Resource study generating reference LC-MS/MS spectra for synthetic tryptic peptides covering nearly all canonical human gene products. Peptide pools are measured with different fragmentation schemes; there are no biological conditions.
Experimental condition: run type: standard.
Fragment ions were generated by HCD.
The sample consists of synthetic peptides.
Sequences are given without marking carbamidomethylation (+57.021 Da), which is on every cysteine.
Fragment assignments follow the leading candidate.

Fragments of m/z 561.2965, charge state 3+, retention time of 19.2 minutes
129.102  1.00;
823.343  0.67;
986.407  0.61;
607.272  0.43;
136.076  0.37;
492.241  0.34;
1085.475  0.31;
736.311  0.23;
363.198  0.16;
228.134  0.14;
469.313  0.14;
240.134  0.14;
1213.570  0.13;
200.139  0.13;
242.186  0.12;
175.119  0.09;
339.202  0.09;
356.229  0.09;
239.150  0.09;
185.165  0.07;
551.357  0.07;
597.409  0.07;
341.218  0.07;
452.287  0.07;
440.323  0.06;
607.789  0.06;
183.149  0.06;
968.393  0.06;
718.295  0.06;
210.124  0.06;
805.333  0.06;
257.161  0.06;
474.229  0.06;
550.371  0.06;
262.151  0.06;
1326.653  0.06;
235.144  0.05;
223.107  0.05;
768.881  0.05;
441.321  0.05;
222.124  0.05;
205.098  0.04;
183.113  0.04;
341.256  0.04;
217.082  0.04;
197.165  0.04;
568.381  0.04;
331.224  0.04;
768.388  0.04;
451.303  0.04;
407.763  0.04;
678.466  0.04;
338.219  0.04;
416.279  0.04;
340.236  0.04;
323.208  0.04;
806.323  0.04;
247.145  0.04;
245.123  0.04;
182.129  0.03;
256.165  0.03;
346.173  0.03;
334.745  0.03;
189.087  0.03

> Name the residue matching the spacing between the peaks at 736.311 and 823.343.
Between the peaks lies a gap of 87.032, matching serine (S), for which the residue mass is 87.032.

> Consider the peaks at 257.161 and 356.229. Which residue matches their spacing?
Gap 99.068: valine (V), residue mass 99.068.

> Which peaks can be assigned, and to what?
175.119 (y_1+); 262.151 (y_2+); 363.198 (y_3+); 492.241 (y_4+); 607.272 (y_5+); 736.311 (y_6+); 823.343 (y_7+); 986.407 (y_8+); 1085.475 (y_9+); 1213.570 (y_10+); 1326.653 (y_11+); 257.161 (b_2+); 356.229 (b_3+); 469.313 (b_4+); 597.409 (b_5+); 245.123 (y_2-NH3+); 346.173 (y_3-NH3+); 474.229 (y_4-H2O+); 718.295 (y_6-H2O+); 805.333 (y_7-H2O+); 806.323 (y_7-NH3+); 968.393 (y_8-H2O+); 768.388 (y_13-H2O++); 768.881 (y_13-NH3++); 239.150 (b_2-H2O+); 240.134 (b_2-NH3+); 338.219 (b_3-H2O+); 339.202 (b_3-NH3+); 451.303 (b_4-H2O+); 452.287 (b_4-NH3+); 678.466 (b_6-H2O+); 441.321 (a_4+); 189.087 (int. TS); 200.139 (int. QV-CO); 217.082 (int. SE); 228.134 (int. QV); 242.186 (int. IK); 341.218 (int. QVI); 341.256 (int. VIK); 440.323 (int. VIKV); 136.076 (immonium Y)

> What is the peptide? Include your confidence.
KQVIKVYSEDETSR (confidence 99%)

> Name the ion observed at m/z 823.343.
m/z 823.343 = y_7+; the last 7 residues (SEDETSR), charge 1+.

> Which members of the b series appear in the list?
b2, b3, b4 and b5.

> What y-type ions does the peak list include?
y1, y2, y3, y4, y5, y6, y7, y8, y9, y10 and y11.